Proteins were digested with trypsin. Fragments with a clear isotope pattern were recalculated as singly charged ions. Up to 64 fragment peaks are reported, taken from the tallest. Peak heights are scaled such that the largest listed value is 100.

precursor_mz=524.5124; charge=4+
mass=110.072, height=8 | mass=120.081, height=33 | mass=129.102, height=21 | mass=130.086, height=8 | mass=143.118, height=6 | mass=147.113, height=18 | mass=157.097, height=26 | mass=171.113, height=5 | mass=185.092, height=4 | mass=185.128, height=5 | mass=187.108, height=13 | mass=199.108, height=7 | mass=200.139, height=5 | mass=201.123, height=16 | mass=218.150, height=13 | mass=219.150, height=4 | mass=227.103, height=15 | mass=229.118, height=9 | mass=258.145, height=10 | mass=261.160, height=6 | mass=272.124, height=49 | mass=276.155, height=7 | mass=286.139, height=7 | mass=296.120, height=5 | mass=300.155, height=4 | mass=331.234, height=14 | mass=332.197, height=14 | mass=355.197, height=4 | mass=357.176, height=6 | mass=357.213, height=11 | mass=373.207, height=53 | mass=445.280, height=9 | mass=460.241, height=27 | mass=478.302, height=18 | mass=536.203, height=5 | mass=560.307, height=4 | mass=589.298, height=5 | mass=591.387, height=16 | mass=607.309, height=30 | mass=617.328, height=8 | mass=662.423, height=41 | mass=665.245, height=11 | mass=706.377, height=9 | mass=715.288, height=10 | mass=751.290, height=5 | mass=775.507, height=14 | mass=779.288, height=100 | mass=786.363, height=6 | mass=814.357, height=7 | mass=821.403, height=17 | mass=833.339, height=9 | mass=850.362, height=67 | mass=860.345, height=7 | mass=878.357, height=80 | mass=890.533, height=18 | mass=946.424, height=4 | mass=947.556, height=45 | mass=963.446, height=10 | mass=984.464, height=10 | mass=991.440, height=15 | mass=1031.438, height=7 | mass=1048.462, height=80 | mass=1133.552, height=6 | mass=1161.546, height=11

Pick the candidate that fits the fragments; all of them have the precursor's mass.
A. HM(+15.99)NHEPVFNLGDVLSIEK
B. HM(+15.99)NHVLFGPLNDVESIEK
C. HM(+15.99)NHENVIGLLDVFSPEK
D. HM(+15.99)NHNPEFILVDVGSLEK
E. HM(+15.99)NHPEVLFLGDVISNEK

Answer: C
Matched ions (b and y): 5 for A, 4 for B, 15 for C, 4 for D and 4 for E.

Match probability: 99%
Annotated peaks:
  110.072 imm. H
  120.081 imm. F
  129.102 y1-18
  130.086 y1-17
  143.118 int IG-28
  147.113 y1
  157.097 int SP-28
  171.113 int IG
  185.092 int SP
  187.108 y3(2+)
  199.108 int PE-28
  201.123 int LD-28
  227.103 int PE
  229.118 int LD
  258.145 y2-18
  276.155 y2
  355.197 y3-18
  373.207 y3
  460.241 y4
  536.203 b4
  589.298 y5-18
  607.309 y5
  665.245 b5
  706.377 y6
  715.288 b6-64
  751.290 a6
  779.288 b6
  814.357 b7-64
  821.403 y7
  850.362 a7
  860.345 b7-18
  878.357 b7
  963.446 a8
  984.464 b9-64
  991.440 b8
  1031.438 b9-17
  1048.462 b9
  1133.552 a10
  1161.546 b10